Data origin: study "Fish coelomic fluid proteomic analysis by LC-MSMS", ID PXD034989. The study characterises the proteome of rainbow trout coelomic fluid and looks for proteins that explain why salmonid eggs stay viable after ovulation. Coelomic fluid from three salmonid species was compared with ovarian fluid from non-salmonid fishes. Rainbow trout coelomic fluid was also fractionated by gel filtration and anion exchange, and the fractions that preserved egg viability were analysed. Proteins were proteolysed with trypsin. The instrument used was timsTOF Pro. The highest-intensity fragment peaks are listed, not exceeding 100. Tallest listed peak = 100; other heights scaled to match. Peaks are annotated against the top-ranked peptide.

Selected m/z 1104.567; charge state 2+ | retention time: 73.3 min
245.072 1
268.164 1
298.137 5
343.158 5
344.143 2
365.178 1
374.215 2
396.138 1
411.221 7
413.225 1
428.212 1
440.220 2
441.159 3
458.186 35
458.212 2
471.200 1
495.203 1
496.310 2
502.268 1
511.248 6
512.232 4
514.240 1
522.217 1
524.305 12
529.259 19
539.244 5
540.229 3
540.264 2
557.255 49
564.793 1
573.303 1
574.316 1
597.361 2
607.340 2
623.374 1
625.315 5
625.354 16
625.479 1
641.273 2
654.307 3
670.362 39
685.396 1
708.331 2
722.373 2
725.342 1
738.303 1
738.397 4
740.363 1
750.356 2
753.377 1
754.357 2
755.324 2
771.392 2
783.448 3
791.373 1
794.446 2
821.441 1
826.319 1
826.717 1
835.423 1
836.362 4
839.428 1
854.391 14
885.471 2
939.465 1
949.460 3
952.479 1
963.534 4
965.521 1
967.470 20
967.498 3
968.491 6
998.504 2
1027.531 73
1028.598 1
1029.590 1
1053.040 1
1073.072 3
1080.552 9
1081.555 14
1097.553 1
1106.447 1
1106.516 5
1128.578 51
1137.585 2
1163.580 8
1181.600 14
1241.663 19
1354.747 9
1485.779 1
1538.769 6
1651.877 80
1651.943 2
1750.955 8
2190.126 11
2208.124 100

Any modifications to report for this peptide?
Yes. On the peptide: oxidation on M13.

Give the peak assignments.
2208.124 -> precursor, 1651.877 -> y_16, 1027.531 -> y_10, 1128.578 -> y_11, 557.255 -> b_5, 670.362 -> y_7, 458.186 -> b_4, 967.470 -> b_9, 529.259 -> a_5, 1241.663 -> y_12, 625.354 -> int PAEIIT, 854.391 -> b_8, 1181.600 -> b_11, 524.305 -> int PAEII, 1080.552 -> b_10, 1354.747 -> y_13, 1750.955 -> y_17, 1163.580 -> b_11-H2O, 411.221 -> int PAEI, 1538.769 -> b_14, 298.137 -> int PAE, 343.158 -> b_3, 539.244 -> b_5-H2O, 963.534 -> y_10-CH4SO, 540.229 -> b_5-NH3, 654.307 -> b_6, 783.448 -> y_8, 949.460 -> b_9-H2O, 441.159 -> b_4-NH3, 374.215 -> y_4, 344.143 -> int VED, 502.268 -> y_5, 725.342 -> b_7, 268.164 -> int VPA, 573.303 -> y_6, 564.793 -> y_11++

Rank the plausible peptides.
NVEDVPAEIITPM[+15.9949]IPAQGAAR
ID confidence: 0.99

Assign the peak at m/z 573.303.
m/z 573.303 represents y_6, namely the last 6 residues (AQGAAR), charge 1+.

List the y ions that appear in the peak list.
y4, y5, y6, y7, y8, y10, y11, y12, y13, y16 and y17.